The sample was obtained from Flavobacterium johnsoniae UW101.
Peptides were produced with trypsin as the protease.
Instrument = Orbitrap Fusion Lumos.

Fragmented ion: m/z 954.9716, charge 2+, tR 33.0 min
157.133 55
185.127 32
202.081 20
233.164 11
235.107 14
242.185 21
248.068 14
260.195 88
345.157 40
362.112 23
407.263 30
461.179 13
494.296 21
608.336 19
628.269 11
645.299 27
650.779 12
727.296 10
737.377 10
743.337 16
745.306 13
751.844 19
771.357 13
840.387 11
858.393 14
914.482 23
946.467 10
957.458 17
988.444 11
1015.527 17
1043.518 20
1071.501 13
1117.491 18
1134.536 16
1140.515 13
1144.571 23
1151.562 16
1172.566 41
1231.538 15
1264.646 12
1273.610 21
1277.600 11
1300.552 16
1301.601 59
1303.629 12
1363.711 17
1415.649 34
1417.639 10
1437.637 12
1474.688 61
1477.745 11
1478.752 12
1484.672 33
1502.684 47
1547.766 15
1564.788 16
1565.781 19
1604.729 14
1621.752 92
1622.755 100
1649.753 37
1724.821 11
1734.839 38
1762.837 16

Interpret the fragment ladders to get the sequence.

From precursor m/z 954.9716 and charge 2+, the neutral mass comes to 1907.929 Da.

y series from the C-terminal end, starting value H2O + H+ (19.018):
y2 260.195: +241.177 = a gap that may be K + L/I (this step gives no order)
y3 407.263: +147.068 = F
y4 494.296: +87.033 = S
y5 608.336: +114.040 = N
y6 737.377: +129.041 = E
y 1151.562: +414.185 = unidentified residues
y 1264.646: +113.084 = L/I
y 1363.711: +99.065 = V
y 1477.745: +114.034 = N
y 1564.788: +87.043 = S
y 1724.821: +160.033 = C(+57.02)
Difference between MH+ and the last y ion: 184.11 = a gap that may be A + L/I (this step gives no order)

With a proton (1.007) as the starting point, the b ladder from the N-terminus reads:
b2 185.127: +184.120 = a gap that may be A + L/I (this step gives no order)
b3 345.157: +160.030 = C(+57.02)
b 645.299: +300.142 = a gap that may be H + Y, or N + W (this step gives no order)
b 914.482: +269.183 = a gap that may be L/I + R (this step gives no order)
b 1043.518: +129.036 = E
b 1172.566: +129.048 = E
b 1301.601: +129.035 = E
b 1415.649: +114.048 = N
b 1502.684: +87.035 = S
b 1649.753: +147.069 = F
b 1762.837: +113.084 = L/I
What remains between the final b ion and the whole peptide (MH+, less water)? 128.09 = K

b 914.482 plus y 1151.562 differs from the neutral mass plus two protons by 156.10 = R

Sequence with mass gaps: {184.120}C(cam)SNVLREEENSFLK. L is written for L/I.

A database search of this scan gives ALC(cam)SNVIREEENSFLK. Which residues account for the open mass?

Gap 184.120 -> AL (184.121)
Whole peptide: calculated 1907.941 Da, measured 1907.929.

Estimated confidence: confident, 99%
Labelled peaks:
mz,ion
1622.76,a14 iso1
1621.75,a14
260.20,y2
1474.69,a13
1301.60,b11
157.13,a2
1502.68,b13
1172.57,b10
345.16,b3
1734.84,a15
1649.75,b14
1415.65,b12
1484.67,b13-H2O
185.13,b2
407.26,y3
645.30,b6
1144.57,a10
914.48,b8
362.11,internal-C(cam)SN
242.19,y2-H2O
1273.61,a11
494.30,y4
202.08,internal-SN
1043.52,b9
1565.78,y13 iso1
751.84,b13++
608.34,y5
1015.53,a9
1363.71,y11
1151.56,y9
1762.84,b15
1134.54,y9-NH3
1564.79,y13
743.34,b13-NH3++
1547.77,y13-NH3
248.07,internal-C(cam)S
235.11,internal-SF
461.18,internal-C(cam)SNV
1478.75,y12 iso1
1264.65,y10
1724.82,y14
628.27,b6-NH3
1477.75,y12
737.38,y6
946.47,prec-NH3++